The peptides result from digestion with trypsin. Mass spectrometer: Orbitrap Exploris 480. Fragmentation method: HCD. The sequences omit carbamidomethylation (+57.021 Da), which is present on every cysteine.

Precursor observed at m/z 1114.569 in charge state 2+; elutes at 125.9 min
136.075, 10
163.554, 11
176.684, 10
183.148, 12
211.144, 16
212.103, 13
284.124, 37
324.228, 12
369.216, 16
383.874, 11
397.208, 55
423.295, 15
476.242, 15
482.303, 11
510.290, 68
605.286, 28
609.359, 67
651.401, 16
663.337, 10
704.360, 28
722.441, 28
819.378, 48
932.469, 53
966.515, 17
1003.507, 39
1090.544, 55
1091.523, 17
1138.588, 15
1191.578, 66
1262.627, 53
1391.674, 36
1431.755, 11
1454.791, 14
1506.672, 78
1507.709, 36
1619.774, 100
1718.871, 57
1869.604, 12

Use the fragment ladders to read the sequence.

The precursor ion (m/z 1114.569, charge 2+) has a neutral mass of 2227.123 Da.

y series, C-terminal residue first, counted from water plus a proton (19.018):
y? 476.242: +457.224 = a gap of unknown composition
y? 605.286: +129.044 = E
y? 704.360: +99.074 = V
y? 819.378: +115.018 = D
y? 932.469: +113.091 = L/I
y? 1003.507: +71.038 = A
y? 1090.544: +87.037 = S
y? 1191.578: +101.034 = T
y? 1262.627: +71.049 = A
y? 1391.674: +129.047 = E
y? 1619.774: +228.100 = maybe D + L/I, or E + V, or M + P, or N + N; order not shown
The whole peptide (MH+) lies 608.36 above the last y ion, matching a gap of unknown composition

b fragments, read from the N-terminus, starting with one proton (1.007):
b? 284.124: +283.117 = maybe P + W; order not shown
b? 397.208: +113.084 = L/I
b? 510.290: +113.082 = L/I
b? 609.359: +99.069 = V
b? 722.441: +113.082 = L/I
b? 966.515: +244.074 = maybe D + E, or M(+15.99) + P; order not shown
b? 1138.588: +172.073 = maybe A + T; order not shown

b 722.441 plus y 1391.674 differs from the neutral mass plus two protons by 115.02 = D

Result: (283.117 Da)LLVLDEATSALDVE(457.224 Da), incomplete where a mass is shown. L is written for L/I.

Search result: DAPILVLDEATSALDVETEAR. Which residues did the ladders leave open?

DAP weighs 283.117, for the gap of 283.117.
TEAR weighs 457.228, for the gap of 457.224.
Total: 2227.122 Da calculated, 2227.123 Da from the precursor.

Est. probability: 99%
Fragment matches: 1619.77 -> y15; 1506.67 -> y14; 510.29 -> b5; 609.36 -> b6; 1191.58 -> y11; 1718.87 -> y16; 1090.54 -> y10; 397.21 -> b4; 932.47 -> y8; 1262.63 -> y12; 819.38 -> y7; 1003.51 -> y9; 284.12 -> b3; 1391.67 -> y13; 605.29 -> y5; 722.44 -> b7; 704.36 -> y6; 966.52 -> b9; 211.14 -> int. PI; 476.24 -> y4; 1138.59 -> b11; 423.30 -> int. PILV; 183.15 -> int. PI-CO; 324.23 -> int. PIL